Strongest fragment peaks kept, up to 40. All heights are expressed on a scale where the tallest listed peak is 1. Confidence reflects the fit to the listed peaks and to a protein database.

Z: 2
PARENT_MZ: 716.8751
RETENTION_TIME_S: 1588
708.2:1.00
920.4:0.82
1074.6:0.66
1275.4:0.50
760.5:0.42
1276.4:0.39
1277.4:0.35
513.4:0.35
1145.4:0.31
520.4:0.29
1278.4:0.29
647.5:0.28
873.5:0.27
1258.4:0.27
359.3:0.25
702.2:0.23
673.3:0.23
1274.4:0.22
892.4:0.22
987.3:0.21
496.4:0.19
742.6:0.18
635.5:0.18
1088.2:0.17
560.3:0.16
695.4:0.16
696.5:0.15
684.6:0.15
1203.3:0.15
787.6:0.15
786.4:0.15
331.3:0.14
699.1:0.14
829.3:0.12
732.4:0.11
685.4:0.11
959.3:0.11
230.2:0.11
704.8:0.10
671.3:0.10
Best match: [+229.1629]-ESNSLC[+57.0215]PAGIR, probability 0.99
Modifications: a TMT 6/10/11-plex tag on the N-terminus and carbamidomethylation on C6
Formula: C56[13C]4H102N17[15N]O20S
Monoisotopic mass: 1431.7343 Da
Species: Homo sapiens
Order not fixed by the main ion series: P7-G9
Interpreted peaks:
708.2,precursor-H2O++
920.4,b6
1074.6,y10
760.5,b5
513.4,y5
1145.4,b9
647.5,b4
873.5,y8
1258.4,b10
359.3,b1
673.3,y6
892.4,a6
987.3,y9
496.4,y5-NH3
560.3,b3
786.4,y7
331.3,a1
732.4,a5

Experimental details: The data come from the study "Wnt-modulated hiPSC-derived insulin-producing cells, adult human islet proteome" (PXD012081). Biological source: Homo sapiens. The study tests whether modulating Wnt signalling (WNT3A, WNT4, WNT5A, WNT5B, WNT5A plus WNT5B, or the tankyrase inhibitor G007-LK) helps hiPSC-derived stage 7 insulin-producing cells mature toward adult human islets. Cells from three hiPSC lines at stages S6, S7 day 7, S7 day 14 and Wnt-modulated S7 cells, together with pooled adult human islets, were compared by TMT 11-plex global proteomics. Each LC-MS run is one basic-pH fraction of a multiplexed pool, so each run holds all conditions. Proteolytic enzyme: trypsin. Fragmentation was carried out by CID, with Orbitrap Fusion as the instrument. Fragments were measured at unit resolution, so match them within 0.5 m/z.